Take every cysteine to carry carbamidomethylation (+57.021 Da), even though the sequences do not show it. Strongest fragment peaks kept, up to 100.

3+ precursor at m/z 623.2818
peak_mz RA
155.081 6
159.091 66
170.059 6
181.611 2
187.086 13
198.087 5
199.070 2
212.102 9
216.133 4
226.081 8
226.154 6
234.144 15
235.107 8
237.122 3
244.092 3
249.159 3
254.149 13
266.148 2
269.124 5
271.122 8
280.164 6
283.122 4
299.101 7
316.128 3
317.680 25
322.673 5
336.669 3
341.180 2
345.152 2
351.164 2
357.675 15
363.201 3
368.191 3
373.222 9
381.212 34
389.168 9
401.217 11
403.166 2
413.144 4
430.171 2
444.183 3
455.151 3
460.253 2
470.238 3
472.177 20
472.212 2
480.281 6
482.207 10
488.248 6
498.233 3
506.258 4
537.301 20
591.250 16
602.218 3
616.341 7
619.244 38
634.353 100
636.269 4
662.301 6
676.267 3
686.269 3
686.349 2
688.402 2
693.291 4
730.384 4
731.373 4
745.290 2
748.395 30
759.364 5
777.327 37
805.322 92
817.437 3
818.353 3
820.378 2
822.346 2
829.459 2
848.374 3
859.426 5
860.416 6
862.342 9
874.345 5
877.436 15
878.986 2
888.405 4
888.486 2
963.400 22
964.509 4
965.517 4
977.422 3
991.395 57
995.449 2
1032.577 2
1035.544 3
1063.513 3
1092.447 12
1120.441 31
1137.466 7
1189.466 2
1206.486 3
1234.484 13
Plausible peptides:
#1 [+27.9949]-DGDRFWWENPGVFSK (confidence 0.85)
Mods: formylation on the N-terminus
Calculated mass: 1866.8325 Da
Precursor error: -4.8 ppm
Share of listed intensity explained: 77%
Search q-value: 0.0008
Neutral mass: 1866.824 Da
Order taken from the database: D1-R4, S14-K15
Peak identities:
int(PG) 155.081
immonium W 159.091
int(NP) 212.102
y2-18 216.133
int(EN-18) 226.081
y2 234.144
int(FS) 235.107
int(EN) 244.092
int(PGV) 254.149
int(NPG) 269.124
int(WE) 316.128
y6(2+) 317.680
y3-18 363.201
int(NPGV) 368.191
y3 381.212
int(PGVF) 401.217
b6(2+) 403.166
int(WEN) 430.171
a4 444.183
b4-17 455.151
b4 472.177
y4 480.281
int(PGVFS) 488.248
y5 537.301
a5 591.250
b5-17 602.218
y6-18 616.341
b5 619.244
y6 634.353
b11-17(2+) 686.269
y7-18 730.384
y7-17 731.373
y7 748.395
a6 777.327
b6 805.322
y8-18 859.426
y8-17 860.416
y8 877.436
a7 963.400
b7 991.395
y9 1063.513
a8 1092.447
b8 1120.441
a9 1206.486
b9 1234.484

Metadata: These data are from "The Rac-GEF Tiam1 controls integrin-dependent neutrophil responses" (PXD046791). Sample organism: Mus musculus. The study asks how the Rac-GEF Tiam1 controls neutrophil adhesion, migration and effector responses. Proteins binding nucleotide-free GST-Rac1-G15A were pulled down from fMLP-stimulated wild type and Tiam1 knockout mouse neutrophils and identified by mass spectrometry. GST-Rac1-G15A pull-down on glutathione beads from fMLP-treated neutrophils; short SDS-PAGE, in-gel trypsin digestion, high-pH reversed-phase fractionation into four fractions (Oasis HLB tips); nanoLC-MS/MS on Orbitrap with FAIMS-Pro. Recorded for this sample: material: neutrophils; treatment: fMLP; bait GST-Rac1-G15A; extract: GST-Rac1-G15A pull-down, high-pH reversed-phase fractions. The digesting enzyme was trypsin. Run on Orbitrap Fusion Lumos, fragmented with HCD.